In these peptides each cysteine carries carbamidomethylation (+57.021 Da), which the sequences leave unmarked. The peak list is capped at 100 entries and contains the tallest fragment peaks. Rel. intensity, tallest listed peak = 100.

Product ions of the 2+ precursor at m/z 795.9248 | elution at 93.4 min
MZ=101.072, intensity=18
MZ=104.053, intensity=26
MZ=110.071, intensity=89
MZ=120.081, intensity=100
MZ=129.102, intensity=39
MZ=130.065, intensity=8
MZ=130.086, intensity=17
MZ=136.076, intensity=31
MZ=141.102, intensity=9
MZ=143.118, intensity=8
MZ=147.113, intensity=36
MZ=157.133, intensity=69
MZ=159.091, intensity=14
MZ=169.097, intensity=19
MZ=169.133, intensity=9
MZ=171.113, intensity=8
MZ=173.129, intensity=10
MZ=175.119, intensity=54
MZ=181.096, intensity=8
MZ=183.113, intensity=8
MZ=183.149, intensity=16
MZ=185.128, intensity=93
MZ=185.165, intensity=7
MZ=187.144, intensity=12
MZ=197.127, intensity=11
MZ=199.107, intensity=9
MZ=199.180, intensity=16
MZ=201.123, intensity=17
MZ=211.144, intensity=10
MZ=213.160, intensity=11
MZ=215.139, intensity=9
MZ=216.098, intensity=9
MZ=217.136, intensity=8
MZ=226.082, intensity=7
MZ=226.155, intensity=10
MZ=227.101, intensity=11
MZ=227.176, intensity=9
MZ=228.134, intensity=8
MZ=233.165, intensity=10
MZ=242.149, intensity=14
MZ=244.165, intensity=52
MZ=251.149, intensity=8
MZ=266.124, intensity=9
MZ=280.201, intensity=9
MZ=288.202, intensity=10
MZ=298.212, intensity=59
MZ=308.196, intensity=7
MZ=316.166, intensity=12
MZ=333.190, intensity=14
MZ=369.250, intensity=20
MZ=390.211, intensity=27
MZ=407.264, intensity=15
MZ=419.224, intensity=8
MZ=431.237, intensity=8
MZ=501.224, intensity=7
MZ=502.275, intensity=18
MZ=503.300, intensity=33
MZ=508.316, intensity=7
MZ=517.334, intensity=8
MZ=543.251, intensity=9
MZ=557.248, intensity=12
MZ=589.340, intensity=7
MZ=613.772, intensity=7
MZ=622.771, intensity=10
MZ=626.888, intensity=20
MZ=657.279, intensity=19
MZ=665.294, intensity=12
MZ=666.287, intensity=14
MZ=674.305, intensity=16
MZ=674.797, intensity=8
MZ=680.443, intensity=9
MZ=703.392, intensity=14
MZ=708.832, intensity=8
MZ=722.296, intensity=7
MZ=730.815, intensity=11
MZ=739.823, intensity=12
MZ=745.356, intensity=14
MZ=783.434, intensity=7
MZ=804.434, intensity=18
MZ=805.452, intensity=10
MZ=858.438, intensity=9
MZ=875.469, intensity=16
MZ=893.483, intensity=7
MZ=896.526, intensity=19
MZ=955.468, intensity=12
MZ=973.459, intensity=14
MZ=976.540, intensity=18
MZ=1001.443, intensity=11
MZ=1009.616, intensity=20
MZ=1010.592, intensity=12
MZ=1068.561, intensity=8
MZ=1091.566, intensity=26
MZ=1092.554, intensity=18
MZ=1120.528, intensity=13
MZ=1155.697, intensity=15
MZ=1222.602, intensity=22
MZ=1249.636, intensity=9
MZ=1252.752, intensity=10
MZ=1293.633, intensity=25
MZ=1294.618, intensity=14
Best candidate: AIIAMDTAGMILGWK, near certain
Elemental formula: C72H119N17O19S2
Bonds covered: 11 of 14
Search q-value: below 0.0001
Protein: Presenilin-associated rhomboid-like protein, mitochondrial (PARL, Q9H300)
Residues: 314-328
Taxon: Homo sapiens
Observed mass: 1589.835 Da
Residues whose order the peaks leave open: A1-I2, G9-I11
Peak identities:
ion	m/z
imm(M)	104.05
y1-H2O	129.10
y1-NH3	130.09
y1	147.11
a2	157.13
imm(W)	159.09
b2	185.13
b3-H2O	280.20
b3	298.21
y2-NH3	316.17
y2	333.19
b4	369.25
y3	390.21
y4	503.30
y7	804.43
y8-NH3	858.44
y8	875.47
y9	976.54
y10	1091.57
y11	1222.60
y12	1293.63

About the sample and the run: The origin of the sample is Homo sapiens. The sample: strain: VCaP; material: prostate cancer cell line. Digestion enzyme: trypsin. Acquisition details: instrument Q Exactive Plus, fragmentation HCD.